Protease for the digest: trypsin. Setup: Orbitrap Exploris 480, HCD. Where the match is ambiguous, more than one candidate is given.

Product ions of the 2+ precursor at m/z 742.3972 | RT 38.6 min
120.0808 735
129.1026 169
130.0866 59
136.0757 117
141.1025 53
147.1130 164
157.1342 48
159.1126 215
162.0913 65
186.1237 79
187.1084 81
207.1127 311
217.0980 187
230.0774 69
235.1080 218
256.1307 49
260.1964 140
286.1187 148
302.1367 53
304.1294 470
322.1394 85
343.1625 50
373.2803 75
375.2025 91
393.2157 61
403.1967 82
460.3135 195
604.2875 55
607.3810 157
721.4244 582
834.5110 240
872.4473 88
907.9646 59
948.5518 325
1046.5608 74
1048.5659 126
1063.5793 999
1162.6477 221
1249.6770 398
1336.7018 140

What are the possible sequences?
FSSVDNINFSLLK, 99%

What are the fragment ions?
mz,ion
120.0808,imm. F
129.1026,y1-H2O
130.0866,y1-NH3
147.1130,y1
159.1126,internal SV-CO
187.1084,internal SV
207.1127,a2
217.0980,b2-H2O
230.0774,internal DN
235.1080,b2
260.1964,y2
302.1367,internal SVD
304.1294,b3-H2O
322.1394,b3
343.1625,internal DNI
373.2803,y3
375.2025,internal INF
403.1967,b4-H2O
460.3135,y4
607.3810,y5
721.4244,y6
834.5110,y7
948.5518,y8
1046.5608,y9-NH3
1063.5793,y9
1162.6477,y10
1249.6770,y11
1336.7018,y12

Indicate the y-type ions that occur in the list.
y1, y2, y3, y4, y5, y6, y7, y8, y9, y10, y11 and y12.